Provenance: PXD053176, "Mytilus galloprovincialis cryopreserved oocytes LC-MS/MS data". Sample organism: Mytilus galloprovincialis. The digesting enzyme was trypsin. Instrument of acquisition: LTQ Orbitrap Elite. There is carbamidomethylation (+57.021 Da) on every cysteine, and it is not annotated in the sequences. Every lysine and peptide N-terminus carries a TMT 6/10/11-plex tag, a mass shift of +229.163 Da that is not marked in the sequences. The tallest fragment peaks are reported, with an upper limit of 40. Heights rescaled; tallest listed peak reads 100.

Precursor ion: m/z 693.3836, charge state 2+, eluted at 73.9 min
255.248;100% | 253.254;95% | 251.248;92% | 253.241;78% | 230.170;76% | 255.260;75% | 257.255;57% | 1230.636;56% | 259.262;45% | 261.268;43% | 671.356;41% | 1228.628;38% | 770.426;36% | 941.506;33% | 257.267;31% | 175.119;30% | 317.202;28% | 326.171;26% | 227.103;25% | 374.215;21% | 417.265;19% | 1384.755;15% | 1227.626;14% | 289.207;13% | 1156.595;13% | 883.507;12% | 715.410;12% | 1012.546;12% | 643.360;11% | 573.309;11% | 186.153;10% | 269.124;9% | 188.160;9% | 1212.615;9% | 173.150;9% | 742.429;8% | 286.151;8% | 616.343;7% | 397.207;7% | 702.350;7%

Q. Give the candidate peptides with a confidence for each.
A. SQPEVLEAQR
Certainty: near certain
Other possibilities: -

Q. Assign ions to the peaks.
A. 230.170 = intact tag; 671.356 = b4; 770.426 = b5; 941.506 = y8; 175.119 = y1; 317.202 = b1; 326.171 = internal PEV; 374.215 = y3; 417.265 = a2; 289.207 = a1; 883.507 = b6; 715.410 = y6; 1012.546 = b7; 643.360 = a4; 742.429 = a5; 286.151 = y2-17; 616.343 = y5

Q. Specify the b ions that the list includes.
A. b1, b4, b5, b6 and b7.

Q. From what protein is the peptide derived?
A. Calnexin (MGAL_10B072032, A0A8B6EZG2), residues 322 to 331.

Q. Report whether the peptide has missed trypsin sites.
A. No, none.

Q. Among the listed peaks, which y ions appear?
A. y1, y3, y5, y6 and y8.